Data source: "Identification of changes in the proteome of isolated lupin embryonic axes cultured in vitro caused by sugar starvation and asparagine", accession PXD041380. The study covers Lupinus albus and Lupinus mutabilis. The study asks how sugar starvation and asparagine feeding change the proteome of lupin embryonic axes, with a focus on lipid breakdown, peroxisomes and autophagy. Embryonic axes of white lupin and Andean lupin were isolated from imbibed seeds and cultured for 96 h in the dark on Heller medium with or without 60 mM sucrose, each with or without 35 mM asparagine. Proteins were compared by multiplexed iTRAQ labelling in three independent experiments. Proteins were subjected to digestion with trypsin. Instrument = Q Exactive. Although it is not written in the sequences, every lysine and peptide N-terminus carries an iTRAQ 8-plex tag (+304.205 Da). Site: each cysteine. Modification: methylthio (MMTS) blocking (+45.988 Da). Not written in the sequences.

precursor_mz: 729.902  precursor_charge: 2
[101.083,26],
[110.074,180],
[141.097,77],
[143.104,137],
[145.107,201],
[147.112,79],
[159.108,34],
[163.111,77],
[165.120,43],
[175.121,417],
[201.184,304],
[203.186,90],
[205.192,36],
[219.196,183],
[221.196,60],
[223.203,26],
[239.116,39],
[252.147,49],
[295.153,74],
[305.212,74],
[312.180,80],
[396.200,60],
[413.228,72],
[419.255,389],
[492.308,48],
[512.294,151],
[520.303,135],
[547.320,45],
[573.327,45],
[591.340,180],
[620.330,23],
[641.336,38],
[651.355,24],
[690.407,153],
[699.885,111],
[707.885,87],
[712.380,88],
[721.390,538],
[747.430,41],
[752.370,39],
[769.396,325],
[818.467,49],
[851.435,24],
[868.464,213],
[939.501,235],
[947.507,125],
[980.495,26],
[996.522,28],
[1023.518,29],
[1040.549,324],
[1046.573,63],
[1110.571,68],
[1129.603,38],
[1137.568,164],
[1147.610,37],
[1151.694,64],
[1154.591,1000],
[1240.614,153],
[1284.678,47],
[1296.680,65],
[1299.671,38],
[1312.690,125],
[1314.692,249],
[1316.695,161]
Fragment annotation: 175.12 y1 | 239.12 TH internal | 295.15 y2-NH3 | 305.21 whole tag | 312.18 y2 | 396.20 y3-NH3 | 413.23 y3 | 419.26 b1 | 492.31 a2 | 512.29 y4 | 520.30 b2 | 573.33 b3-H2O | 591.34 b3 | 641.34 y5 | 690.41 b4 | 712.38 y6 | 721.39 precursor-NH3^2 | 747.43 b5 | 752.37 y7-NH3 | 769.40 y7 | 818.47 b6 | 851.44 y8-NH3 | 868.46 y8 | 939.50 y9 | 947.51 b7 | 1023.52 y10-NH3 | 1040.55 y10 | 1046.57 b8 | 1129.60 b9-H2O | 1284.68 b10
Proposed peptides:
  NTAVGAEVTHR - 99%
Modified residues: only the fixed ones
Formula: C54[13C]7H103N20[15N]O20
Calculated monoisotopic mass: 1457.7893 Da
Explained intensity: 50%
Bond coverage: 10 of 10
Neutral mass: 1457.789 Da
Termini: one end was not made by the enzyme
Stretches of unproven order: none